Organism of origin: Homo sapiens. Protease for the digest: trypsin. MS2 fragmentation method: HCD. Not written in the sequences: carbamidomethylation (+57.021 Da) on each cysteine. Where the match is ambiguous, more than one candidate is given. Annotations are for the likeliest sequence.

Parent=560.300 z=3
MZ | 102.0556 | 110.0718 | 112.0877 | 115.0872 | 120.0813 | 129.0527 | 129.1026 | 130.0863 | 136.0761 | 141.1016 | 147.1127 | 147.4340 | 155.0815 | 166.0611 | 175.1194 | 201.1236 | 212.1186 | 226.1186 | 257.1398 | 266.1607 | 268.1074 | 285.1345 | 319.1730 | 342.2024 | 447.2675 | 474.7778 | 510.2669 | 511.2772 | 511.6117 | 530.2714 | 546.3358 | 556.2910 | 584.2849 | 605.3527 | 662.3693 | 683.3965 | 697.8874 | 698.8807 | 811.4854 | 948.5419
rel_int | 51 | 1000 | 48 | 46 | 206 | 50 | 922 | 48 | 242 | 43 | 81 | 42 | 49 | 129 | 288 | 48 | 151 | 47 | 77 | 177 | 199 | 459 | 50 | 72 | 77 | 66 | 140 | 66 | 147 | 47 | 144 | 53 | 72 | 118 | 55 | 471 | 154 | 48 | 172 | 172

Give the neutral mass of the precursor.
1677.878 Da; that is (m/z − 1.00728) times 3.

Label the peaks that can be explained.
immonium H = 110.0718 | immonium R-NH3 = 112.0877 | immonium F = 120.0813 | y1 = 175.1194 | a2 = 257.1398 | HK internal = 266.1607 | b2 = 285.1345 | y3 = 319.1730 | y6++ = 342.2024 | y4 = 447.2675 | y8++ = 474.7778 | y13+++ = 511.2772 | y5 = 546.3358 | y11++ = 662.3693 | y6 = 683.3965 | y12++ = 697.8874 | y7 = 811.4854 | y8 = 948.5419

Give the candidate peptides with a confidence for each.
FHADFIHKHVKGSR - confident